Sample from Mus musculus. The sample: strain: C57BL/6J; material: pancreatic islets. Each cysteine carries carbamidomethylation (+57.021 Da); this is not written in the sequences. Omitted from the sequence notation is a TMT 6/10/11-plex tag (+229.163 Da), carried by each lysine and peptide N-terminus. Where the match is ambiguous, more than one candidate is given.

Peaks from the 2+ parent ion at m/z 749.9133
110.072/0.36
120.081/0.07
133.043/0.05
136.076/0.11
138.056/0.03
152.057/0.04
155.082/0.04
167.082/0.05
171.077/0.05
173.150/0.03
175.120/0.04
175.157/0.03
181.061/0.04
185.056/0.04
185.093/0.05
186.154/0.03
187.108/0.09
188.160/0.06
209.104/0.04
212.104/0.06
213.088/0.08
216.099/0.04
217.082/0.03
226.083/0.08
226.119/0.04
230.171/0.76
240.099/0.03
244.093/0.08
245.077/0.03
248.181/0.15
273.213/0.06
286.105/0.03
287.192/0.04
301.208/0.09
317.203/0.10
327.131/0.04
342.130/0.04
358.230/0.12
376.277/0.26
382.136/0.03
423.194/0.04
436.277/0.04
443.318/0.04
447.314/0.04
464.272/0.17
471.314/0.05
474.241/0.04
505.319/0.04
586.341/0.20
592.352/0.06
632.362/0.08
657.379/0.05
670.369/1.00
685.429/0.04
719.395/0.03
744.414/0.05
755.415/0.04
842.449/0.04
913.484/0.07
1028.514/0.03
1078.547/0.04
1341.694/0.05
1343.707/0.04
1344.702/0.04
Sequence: AGIN(+0.98)ASYSEK
Estimated confidence: 99%
Chemical formula: C60[13C]8H109N13[15N]2O22
Error: +2.7 ppm
Explained intensity: 36%
Cleavages seen: 9 of 9
Measured neutral mass: 1497.812 Da
Fragment annotation: immonium Y = 136.076; cleaved tag = 230.171; a1 = 273.213; b1 = 301.208; b2 = 358.230; y1 = 376.277; a3 = 443.318; b3 = 471.314; y2 = 505.319; b4 = 586.341; y3 = 592.352; b5 = 657.379; b6 = 744.414; y4 = 755.415; y5 = 842.449; y6 = 913.484; y7 = 1028.514